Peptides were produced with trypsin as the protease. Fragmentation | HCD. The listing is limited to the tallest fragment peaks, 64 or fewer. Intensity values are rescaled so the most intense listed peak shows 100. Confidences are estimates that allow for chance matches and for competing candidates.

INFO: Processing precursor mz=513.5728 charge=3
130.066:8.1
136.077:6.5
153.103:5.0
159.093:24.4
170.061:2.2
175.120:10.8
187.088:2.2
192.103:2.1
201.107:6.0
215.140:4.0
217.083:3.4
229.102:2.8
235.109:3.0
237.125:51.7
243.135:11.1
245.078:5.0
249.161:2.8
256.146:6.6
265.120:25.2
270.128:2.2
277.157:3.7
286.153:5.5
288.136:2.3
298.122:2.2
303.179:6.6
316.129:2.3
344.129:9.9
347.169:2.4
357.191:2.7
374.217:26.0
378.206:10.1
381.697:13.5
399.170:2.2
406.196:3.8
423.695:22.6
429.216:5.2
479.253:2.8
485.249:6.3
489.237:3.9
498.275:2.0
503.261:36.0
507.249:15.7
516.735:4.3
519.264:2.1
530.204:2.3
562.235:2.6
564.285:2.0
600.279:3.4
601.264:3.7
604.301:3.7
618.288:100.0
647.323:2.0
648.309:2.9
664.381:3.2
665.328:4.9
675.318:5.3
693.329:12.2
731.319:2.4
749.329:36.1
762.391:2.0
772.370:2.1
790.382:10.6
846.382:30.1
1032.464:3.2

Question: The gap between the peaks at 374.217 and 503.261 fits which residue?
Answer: The gap is 129.044, which matches glutamate (E), residue mass 129.043.

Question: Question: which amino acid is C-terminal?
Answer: R = arginine.

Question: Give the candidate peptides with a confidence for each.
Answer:
  TYLEWPMDEAQR | 99%

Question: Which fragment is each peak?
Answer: [(618.288, "y5"), (237.125, "a2"), (749.329, "y6"), (503.261, "y4"), (846.382, "y7"), (374.217, "y3"), (265.120, "b2"), (159.093, "Imm-W"), (423.695, "y7++"), (507.249, "b4"), (693.329, "b5"), (243.135, "int. LE"), (175.120, "y1"), (790.382, "b6"), (378.206, "b3"), (344.129, "int. PMD"), (303.179, "y2"), (136.077, "Imm-Y"), (485.249, "y4-H2O"), (201.107, "int. PM-CO"), (286.153, "y2-NH3"), (675.318, "b5-H2O"), (429.216, "int. LEW"), (245.078, "int. DE"), (516.735, "y8++"), (215.140, "int. LE-CO"), (489.237, "b4-H2O"), (277.157, "int. YL"), (601.264, "y5-NH3"), (217.083, "int. DE-CO"), (600.279, "y5-H2O"), (1032.464, "y8"), (229.102, "int. PM"), (479.253, "a4"), (249.161, "int. YL-CO"), (357.191, "y3-NH3"), (731.319, "y6-H2O"), (288.136, "int. EW-CO"), (316.129, "int. EW"), (298.122, "int. EW-H2O"), (772.370, "b6-H2O"), (762.391, "a6")]

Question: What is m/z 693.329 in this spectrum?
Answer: At m/z 693.329: b5, corresponding to the first 5 residues (TYLEW), charge 1+.

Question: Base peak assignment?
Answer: m/z 618.288 is labelled y5, which refers to the last 5 residues (DEAQR), charge 1+.

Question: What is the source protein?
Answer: Toll-like receptor 2 (TLR2, O60603), residues 760 to 771.

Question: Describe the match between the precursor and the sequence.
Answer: Theory gives m/z 513.5697; the error is then +6.1 ppm.